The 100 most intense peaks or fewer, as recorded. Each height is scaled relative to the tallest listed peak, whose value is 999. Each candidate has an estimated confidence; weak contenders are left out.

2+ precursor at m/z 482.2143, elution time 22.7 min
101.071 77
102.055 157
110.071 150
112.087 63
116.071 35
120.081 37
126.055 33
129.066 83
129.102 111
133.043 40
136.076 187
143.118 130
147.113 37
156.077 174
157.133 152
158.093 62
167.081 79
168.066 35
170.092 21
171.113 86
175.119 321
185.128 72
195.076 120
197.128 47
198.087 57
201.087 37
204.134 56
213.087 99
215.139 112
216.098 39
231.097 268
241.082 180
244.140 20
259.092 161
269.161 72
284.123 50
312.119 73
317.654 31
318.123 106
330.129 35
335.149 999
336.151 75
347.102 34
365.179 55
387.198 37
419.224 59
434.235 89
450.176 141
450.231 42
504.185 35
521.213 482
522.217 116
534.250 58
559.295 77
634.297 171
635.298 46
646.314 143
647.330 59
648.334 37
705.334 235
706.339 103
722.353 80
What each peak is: [(175.119, "y1 +R"), (335.149, "y2 +C(+57.02)"), (450.176, "y3 +D"), (521.213, "y4 +A"), (634.297, "y5 +L"), (317.654, "y5++"), (705.334, "y6 +A"), (259.092, "b2 +EE"), (330.129, "b3 +A"), (158.093, "y1-NH3"), (318.123, "y2-NH3"), (504.185, "y4-NH3"), (241.082, "b2-H2O"), (312.119, "b3-H2O"), (102.055, "a1"), (231.097, "a2"), (157.133, "int. AL-CO"), (185.128, "int. AL"), (201.087, "int. EA"), (347.102, "int. ADC(+57.02)"), (112.087, "imm R-NH3"), (133.043, "imm C(cam)"), (336.151, "y2 isotope"), (522.217, "y4 isotope"), (635.298, "y5 isotope"), (706.339, "y6 isotope")]
Putative peptide: EEALADC(+57.02)R
Est. probability: 99%
PTMs: carbamidomethylation on C7 | Monoisotopic mass: 962.4127 Da | Mass error: +1.3 ppm | Matched intensity: 61% | Bond coverage: 6 of 7 | Source protein: Phosphoglycerate kinase (pgk, Q31P73) | Protein's organism: Synechococcus elongatus | Precursor neutral mass: 962.414 Da | Order not fixed by the main ion series: none

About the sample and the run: The specimen is from Synechococcus elongatus PCC 7942 = FACHB-805. Sample conditions: strain: PCC 7942; material: isolated thylakoid membranes; genotype: wild type; medium: BG11; treatment: growth light (40 µmol photons m-2 s-1); time: 14 days. The digestion used trypsin. The spectra were recorded on Q Exactive.